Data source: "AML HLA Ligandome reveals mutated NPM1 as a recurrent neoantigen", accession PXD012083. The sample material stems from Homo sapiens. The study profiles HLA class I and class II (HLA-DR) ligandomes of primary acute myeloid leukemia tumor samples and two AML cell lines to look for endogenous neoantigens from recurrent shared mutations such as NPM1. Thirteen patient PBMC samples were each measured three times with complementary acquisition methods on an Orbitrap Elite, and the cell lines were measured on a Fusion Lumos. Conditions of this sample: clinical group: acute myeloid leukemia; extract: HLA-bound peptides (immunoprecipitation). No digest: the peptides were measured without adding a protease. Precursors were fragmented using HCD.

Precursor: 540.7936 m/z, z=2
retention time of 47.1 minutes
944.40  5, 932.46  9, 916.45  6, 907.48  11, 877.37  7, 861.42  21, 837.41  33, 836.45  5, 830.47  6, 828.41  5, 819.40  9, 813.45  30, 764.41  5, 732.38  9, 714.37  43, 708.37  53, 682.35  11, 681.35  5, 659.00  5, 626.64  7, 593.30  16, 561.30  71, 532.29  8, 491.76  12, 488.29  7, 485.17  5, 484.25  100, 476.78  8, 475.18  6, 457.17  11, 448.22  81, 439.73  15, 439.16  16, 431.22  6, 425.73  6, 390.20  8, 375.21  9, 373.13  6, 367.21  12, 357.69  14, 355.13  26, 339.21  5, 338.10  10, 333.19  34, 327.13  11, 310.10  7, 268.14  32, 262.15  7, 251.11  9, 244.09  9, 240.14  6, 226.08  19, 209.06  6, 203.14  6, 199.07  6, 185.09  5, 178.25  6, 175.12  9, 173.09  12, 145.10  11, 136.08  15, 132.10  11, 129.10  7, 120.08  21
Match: [Gln->pyro-Glu]-QRVPEREAL
Probability correct: 99%
Elemental formula: C46H77N15O15 | Calculated monoisotopic mass: 1079.5724 Da | Error: +0.3 ppm | Explained intensity: 26% | Cleavages seen: 6 of 8 | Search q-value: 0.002 | Source protein: Medium-chain acyl-CoA ligase ACSF2, mitochondrial (ACSF2, Q96CM8) | Order not fixed by the main ion series: Q1-R2, P4-E5
Ion assignments:
944.40  5 [?], 932.46  9 [b8-NH3], 916.45  6 [?], 907.48  11 [?], 877.37  7 [?], 861.42  21 [b7-NH3], 837.41  33 [?], 836.45  5 [?], 830.47  6 [?], 828.41  5 [?], 819.40  9 [?], 813.45  30 [y7], 764.41  5 [?], 732.38  9 [b6-NH3], 714.37  43 [y6], 708.37  53 [?], 682.35  11 [?], 681.35  5 [?], 659.00  5 [?], 626.64  7 [?], 593.30  16 [b5], 561.30  71 [?], 532.29  8 [?], 491.76  12 [?], 488.29  7 [y4], 485.17  5 [?], 484.25  100 [?], 476.78  8 [?], 475.18  6 [?], 457.17  11 [?], 448.22  81 [?], 439.73  15 [b7 2+], 439.16  16 [?], 431.22  6 [b7-NH3 2+], 425.73  6 [?], 390.20  8 [?], 375.21  9 [b6 2+], 373.13  6 [?], 367.21  12 [b3], 357.69  14 [y6 2+], 355.13  26 [?], 339.21  5 [a3], 338.10  10 [?], 333.19  34 [?], 327.13  11 [?], 310.10  7 [?], 268.14  32 [b2], 262.15  7 [?], 251.11  9 [b2-NH3], 244.09  9 [?], 240.14  6 [a2], 226.08  19 [?], 209.06  6 [?], 203.14  6 [y2], 199.07  6 [?], 185.09  5 [?], 178.25  6 [?], 175.12  9 [?], 173.09  12 [?], 145.10  11 [?], 136.08  15 [?], 132.10  11 [y1], 129.10  7 [?], 120.08  21 [?]